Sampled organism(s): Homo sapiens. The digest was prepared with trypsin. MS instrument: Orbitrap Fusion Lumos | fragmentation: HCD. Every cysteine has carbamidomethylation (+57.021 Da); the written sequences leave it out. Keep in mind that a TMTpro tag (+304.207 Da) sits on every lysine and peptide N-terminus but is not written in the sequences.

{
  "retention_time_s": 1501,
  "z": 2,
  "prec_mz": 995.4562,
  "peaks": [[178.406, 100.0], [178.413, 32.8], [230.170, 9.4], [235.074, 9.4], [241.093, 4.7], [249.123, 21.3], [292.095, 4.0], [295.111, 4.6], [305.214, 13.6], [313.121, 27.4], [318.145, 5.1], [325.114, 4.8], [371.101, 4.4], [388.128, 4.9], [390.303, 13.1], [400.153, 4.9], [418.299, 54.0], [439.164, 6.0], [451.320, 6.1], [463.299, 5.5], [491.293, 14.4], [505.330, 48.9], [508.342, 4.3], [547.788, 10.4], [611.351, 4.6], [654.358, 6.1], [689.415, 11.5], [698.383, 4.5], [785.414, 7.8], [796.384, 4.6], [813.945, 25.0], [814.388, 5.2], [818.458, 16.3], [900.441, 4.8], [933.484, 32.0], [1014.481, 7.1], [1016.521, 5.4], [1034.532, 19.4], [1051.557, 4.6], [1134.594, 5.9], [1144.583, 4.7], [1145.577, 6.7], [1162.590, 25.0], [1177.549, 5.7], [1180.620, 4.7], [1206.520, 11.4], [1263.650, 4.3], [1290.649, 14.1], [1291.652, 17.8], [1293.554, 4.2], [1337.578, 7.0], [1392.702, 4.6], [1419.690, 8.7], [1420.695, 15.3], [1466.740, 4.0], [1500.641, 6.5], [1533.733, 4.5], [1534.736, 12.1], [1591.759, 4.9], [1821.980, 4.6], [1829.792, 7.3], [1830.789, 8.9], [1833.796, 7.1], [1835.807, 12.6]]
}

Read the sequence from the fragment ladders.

At charge 2+, a precursor m/z of 995.4562 gives a neutral mass of 1988.898 Da.

Series: b; read from: N-terminus; start: a proton (1.007):
b1 418.299: +417.292 = L/I with the terminal +304.21
b2 505.330: +87.031 = S
b4 689.415: +184.085 = possibly P + S (order not shown)
b5 818.458: +129.043 = E
b6 933.484: +115.026 = D
b7 1034.532: +101.048 = T
b8 1162.590: +128.058 = Q
b9 1290.649: +128.059 = Q
b10 1419.690: +129.041 = E
b11 1533.733: +114.043 = N
Delta (MH+ - H2O - last b): 438.16 = residues left unassigned

Sequence with mass gaps: LS<gap 184.085>EDTQQEN<gap 438.16>. L is written for L/I.

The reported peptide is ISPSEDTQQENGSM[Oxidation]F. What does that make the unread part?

The gap of 184.085 is PS, calculated 184.085.
The gap of 438.16 is GSM[Oxidation]F, calculated 438.157.
Total: 1988.896 Da calculated, 1988.898 Da from the precursor.

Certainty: 0.99
Peak identities: 249.123 y2-CH4SO, 292.095 internal-GSM[Oxidation], 295.111 y2-H2O, 305.214 tag ion, 313.121 y2, 390.303 a1, 400.153 y3, 418.299 b1, 439.164 y4-H2O, 505.330 b2, 689.415 b4, 818.458 b5, 933.484 b6, 1016.521 b7-H2O, 1034.532 b7, 1134.594 a8, 1144.583 b8-H2O, 1162.590 b8, 1290.649 b9, 1291.652 b9 isotope, 1419.690 b10, 1533.733 b11